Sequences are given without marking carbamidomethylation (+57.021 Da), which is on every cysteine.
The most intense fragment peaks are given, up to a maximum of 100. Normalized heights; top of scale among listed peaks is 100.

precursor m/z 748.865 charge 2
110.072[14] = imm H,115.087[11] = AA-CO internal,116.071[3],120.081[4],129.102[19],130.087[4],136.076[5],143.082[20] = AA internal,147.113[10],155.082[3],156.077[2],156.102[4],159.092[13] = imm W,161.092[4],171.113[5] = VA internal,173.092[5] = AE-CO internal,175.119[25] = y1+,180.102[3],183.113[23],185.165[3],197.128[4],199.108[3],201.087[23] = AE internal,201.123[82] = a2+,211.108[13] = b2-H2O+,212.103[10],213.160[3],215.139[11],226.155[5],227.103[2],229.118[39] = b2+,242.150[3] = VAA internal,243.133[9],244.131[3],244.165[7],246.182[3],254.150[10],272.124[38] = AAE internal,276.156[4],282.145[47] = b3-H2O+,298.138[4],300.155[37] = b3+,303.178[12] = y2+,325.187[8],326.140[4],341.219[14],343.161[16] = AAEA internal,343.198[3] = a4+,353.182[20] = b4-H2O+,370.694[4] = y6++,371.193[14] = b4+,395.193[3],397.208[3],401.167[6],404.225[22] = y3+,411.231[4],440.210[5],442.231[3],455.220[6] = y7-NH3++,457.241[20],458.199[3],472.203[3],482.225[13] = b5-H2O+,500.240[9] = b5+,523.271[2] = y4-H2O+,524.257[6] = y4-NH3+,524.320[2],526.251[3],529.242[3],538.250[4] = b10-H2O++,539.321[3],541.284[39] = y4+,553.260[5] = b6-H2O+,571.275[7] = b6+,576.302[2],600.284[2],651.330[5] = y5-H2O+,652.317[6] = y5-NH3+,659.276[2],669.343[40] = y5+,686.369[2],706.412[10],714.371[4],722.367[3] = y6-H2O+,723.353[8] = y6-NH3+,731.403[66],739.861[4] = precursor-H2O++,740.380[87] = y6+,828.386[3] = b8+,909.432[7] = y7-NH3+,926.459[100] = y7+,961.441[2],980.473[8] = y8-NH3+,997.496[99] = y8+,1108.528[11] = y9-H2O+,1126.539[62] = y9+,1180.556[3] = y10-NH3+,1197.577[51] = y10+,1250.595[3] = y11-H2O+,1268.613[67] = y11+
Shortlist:
* EVAAEAWAQHTQR: 99%
Modified residues: none
Molecular formula: C64H97N21O21
Share of listed intensity explained: 76%
Cleavages seen: 11 of 12
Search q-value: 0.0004
Neutral mass: 1495.715 Da
Order not shown by the fragments: E1-V2

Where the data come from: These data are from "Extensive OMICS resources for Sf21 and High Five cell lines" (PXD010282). Species in the dataset: Spodoptera frugiperda and Trichoplusia ni. Experimental condition: strain: Sf21; material: cells; extract: tryptic peptides, high pH reversed-phase prefractionated; method: MaxQuant Andromeda peak list, HCD FTMS. Digestion protease: trypsin. Fragment peaks have been charge-reduced to 1+ wherever their charge could be determined.